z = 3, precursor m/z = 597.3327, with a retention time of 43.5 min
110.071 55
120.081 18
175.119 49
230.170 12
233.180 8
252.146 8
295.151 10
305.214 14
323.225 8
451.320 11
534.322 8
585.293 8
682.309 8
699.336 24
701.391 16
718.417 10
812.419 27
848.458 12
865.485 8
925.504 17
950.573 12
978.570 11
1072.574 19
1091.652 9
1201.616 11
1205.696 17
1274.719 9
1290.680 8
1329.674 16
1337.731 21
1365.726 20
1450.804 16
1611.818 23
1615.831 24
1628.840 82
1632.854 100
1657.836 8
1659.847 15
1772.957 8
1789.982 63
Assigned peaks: 175.119 -> y1 +R | 585.293 -> y4 +C(cam)LH | 699.336 -> y5 +N | 812.419 -> y6 +L | 925.504 -> y7 +L | 1072.574 -> y8 +F | 1201.616 -> y9 +E | 1329.674 -> y10 +Q | 718.417 -> b3 +(tmtpro)-RQE | 865.485 -> b4 +F | 978.570 -> b5 +L | 1091.652 -> b6 +L | 1205.696 -> b7 +N | 1365.726 -> b8 +C(cam) | 295.151 -> y2-NH3 | 682.309 -> y5-NH3 | 701.391 -> b3-NH3 | 848.458 -> b4-NH3 | 950.573 -> a5 | 1337.731 -> a8 | 1789.982 -> prec | 110.071 -> Imm-H | 120.081 -> Imm-F | 305.214 -> intact tag
First choice: (tmtpro)-RQEFLLNC(cam)LHR
Conf.: 0.99
Competing matches: n/a
Elemental formula: C72[13C]7H129N23[15N]2O20S
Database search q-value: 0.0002
Neutral mass: 1788.976 Da
Stretches of unproven order: L9-H10

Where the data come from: The sample was taken from Rattus norvegicus. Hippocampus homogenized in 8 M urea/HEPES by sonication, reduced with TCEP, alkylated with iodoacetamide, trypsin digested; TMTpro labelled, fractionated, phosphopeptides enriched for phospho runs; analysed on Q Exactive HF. Conditions of this sample: material: hippocampus; time: aged (70 weeks old at start); tmt mix: ethanol gavage and water gavage rats; fraction: 8. Protein digestion was performed with trypsin. Instrument for these spectra: Q Exactive HF.